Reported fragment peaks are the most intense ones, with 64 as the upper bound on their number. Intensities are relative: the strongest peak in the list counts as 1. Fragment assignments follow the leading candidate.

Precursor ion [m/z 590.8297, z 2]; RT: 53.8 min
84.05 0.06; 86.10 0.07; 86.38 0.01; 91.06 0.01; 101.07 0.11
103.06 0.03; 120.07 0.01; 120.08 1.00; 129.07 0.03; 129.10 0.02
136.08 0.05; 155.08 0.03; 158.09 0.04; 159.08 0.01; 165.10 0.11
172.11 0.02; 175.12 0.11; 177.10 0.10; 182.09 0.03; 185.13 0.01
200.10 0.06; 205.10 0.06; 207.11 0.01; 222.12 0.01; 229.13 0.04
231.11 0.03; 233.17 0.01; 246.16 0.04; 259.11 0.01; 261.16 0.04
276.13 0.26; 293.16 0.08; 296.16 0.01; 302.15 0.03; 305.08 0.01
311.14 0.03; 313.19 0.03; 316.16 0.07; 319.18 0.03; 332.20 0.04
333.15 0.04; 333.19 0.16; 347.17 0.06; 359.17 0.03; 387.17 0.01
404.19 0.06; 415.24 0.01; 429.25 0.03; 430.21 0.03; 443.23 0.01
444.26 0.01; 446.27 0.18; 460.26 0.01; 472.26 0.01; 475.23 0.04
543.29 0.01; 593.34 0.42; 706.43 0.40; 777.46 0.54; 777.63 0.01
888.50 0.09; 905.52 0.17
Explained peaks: 175.12 [y1], 246.16 [y2], 333.19 [y3], 446.27 [y4], 593.34 [y5], 706.43 [y6], 777.46 [y7], 905.52 [y8], 129.07 [b2], 276.13 [b3], 404.19 [b4], 475.23 [b5], 158.09 [y1-NH3], 229.13 [y2-NH3], 316.16 [y3-NH3], 429.25 [y4-NH3], 888.50 [y8-NH3], 444.26 [y8-H2O++], 387.17 [b4-NH3], 101.07 [a2], 159.08 [internal SA], 172.11 [internal QA-CO], 177.10 [internal GF-CO], 185.13 [internal AL], 200.10 [internal QA], 205.10 [internal GF], 233.17 [internal LF-CO], 261.16 [internal LF], 313.19 [internal QAL], 332.20 [internal ALF], 333.15 [internal GFQ], 347.17 [internal FQA], 460.26 [internal FQAL], 84.05 [imm(Q-NH3)], 86.10 [imm(L/I)], 120.08 [imm(F)]
Assignment: AGFQALFISAR
Est. probability: 99%
Mods: none
Precursor mass error: +4.1 ppm
Intensity explained: 87%
Bond coverage: 9 of 10
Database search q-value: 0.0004
Protein match: Carrier domain-containing protein (SMACR_07671, A0A8S9A141)
Organism: Sordaria macrospora
Measured neutral mass: 1179.645 Da
Residues whose order the peaks leave open: A1-G2

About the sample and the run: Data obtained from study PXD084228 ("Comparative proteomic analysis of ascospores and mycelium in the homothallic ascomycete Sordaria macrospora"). The sample was sourced from Sordaria macrospora. Recorded for this sample: genotype: wild type; medium: SWG medium. Protein cleavage by trypsin. For these measurements the instrument was Q Exactive HF and fragmentation was done by HCD.